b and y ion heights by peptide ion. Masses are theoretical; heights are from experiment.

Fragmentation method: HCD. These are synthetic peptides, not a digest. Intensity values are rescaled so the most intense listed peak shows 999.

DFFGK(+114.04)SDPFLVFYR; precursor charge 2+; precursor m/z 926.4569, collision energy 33
175.119 90 y1
263.103 200 b2
338.182 120 y2
410.171 50 b3
467.193 50 b4
485.251 370 y3
584.319 190 y4
697.403 80 y5
709.330 60 b5
721.875 40 y11++
844.472 30 y6
911.389 50 b7
941.524 999 y7
1056.551 200 y8
1143.583 529 y9
1367.663 30 b11
1385.721 80 y10
1442.743 140 y11
1589.811 30 y12

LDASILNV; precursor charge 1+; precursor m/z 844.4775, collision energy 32
229.118 403 b2
232.129 263 y2
300.155 421 b3
345.213 123 y3
387.187 999 b4
500.271 579 b5
613.356 123 b6
727.398 53 b7

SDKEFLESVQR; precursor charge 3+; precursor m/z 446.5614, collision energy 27
175.119 120 y1
201.627 30 y3++
203.066 40 b2
245.143 50 y4++
303.178 350 y2
304.140 20 b5++
331.161 40 b3
360.682 20 b6++
402.246 200 y3
425.203 20 b7++
460.204 110 b4
489.278 999 y4
568.309 60 y9++
607.272 569 b5
618.321 649 y5
625.822 30 y10++
720.356 210 b6
731.405 30 y6
849.399 40 b7
878.473 10 y7
936.431 20 b8

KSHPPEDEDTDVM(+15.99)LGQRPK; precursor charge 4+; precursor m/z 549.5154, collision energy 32
147.113 144 y1
216.134 93 b2
244.166 124 y2
293.177 41 y5++
349.719 113 y6++
353.193 371 b3
396.188 93 b7++
400.267 51 y3
423.237 216 y7++
460.709 62 b8++
472.771 237 y8++
518.223 93 b9++
528.325 175 y4
530.284 72 y9++
568.746 103 b10++
580.808 103 y10++
582.605 72 y15+++
585.347 999 y5
614.956 402 y16+++
626.260 731 b11++
638.322 134 y11++
651.299 227 b17+++
675.794 350 b12++
689.653 113 y18+++
698.431 773 y6
702.843 93 y12++
749.312 51 b13++
760.357 155 y13++
791.368 51 b7
845.466 196 y7
873.404 113 y15++
921.931 103 y16++
1251.512 93 b11

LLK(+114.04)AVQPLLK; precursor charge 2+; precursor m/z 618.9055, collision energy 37
147.113 200 y1
227.175 90 b2
260.197 270 y2
373.281 50 y3
469.313 330 b3
470.334 999 y4
505.821 130 y8++
540.350 50 b4
562.364 100 y9++
598.392 110 y5
639.419 50 b5
697.461 300 y6
767.477 100 b6
768.498 709 y7
864.530 80 b7
977.614 20 b8
1010.636 290 y8
1123.720 20 y9

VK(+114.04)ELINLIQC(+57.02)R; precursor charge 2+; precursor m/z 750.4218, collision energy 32
175.119 80 y1
335.150 100 y2
342.214 110 b2
463.208 210 y3
471.256 130 b3
576.292 190 y4
584.340 100 b4
689.376 140 y5
697.424 80 b5
700.888 130 y10++
803.419 609 y6
811.467 20 b6
916.503 450 y7
924.551 40 b7
1029.587 470 y8
1037.635 20 b8
1158.630 999 y9
1400.768 20 y10

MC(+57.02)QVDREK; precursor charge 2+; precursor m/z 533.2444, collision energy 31
147.113 420 y1
292.078 629 b2
420.137 200 b3
432.257 290 y3
467.724 969 y7++
547.283 250 y4
646.352 679 y5
774.410 999 y6
790.333 130 b6
919.376 130 b7
934.441 330 y7